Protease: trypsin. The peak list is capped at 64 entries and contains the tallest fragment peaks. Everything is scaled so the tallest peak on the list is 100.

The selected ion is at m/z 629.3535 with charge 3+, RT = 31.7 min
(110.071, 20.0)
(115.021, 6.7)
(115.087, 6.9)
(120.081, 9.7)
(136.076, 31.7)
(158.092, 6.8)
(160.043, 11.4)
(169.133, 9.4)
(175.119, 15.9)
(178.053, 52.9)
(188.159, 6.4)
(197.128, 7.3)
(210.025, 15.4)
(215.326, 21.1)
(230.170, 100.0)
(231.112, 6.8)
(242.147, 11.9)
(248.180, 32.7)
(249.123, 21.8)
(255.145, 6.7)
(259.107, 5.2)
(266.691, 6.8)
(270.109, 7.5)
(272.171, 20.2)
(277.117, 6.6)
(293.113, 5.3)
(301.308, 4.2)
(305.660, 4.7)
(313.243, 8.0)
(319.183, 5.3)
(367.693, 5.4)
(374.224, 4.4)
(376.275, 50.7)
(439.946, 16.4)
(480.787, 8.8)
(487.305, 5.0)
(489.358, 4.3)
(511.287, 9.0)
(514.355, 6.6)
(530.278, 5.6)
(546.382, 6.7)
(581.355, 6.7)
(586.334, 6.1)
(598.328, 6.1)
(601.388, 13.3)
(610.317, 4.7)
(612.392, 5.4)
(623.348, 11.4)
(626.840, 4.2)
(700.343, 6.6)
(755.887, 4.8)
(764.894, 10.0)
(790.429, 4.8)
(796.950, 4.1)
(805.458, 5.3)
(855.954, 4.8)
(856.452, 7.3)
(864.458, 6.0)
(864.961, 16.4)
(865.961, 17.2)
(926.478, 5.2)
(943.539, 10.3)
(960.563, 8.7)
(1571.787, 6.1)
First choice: EFYEK(tmt)PTTERK(tmt)
Estimated confidence: 0.45
Observed mass: 1885.039 Da
Ion assignments: 120.081 = immonium F, 136.076 = immonium Y, 230.170 = tag ion, 249.123 = a2, 259.107 = b2-H2O, 266.691 = y2++, 277.117 = b2, 376.275 = y1, 480.787 = y6++, 586.334 = y10+++, 623.348 = p-H2O+++, 755.887 = b10++, 796.950 = y9-NH3++, 926.478 = b5, 943.539 = y6-NH3, 960.563 = y6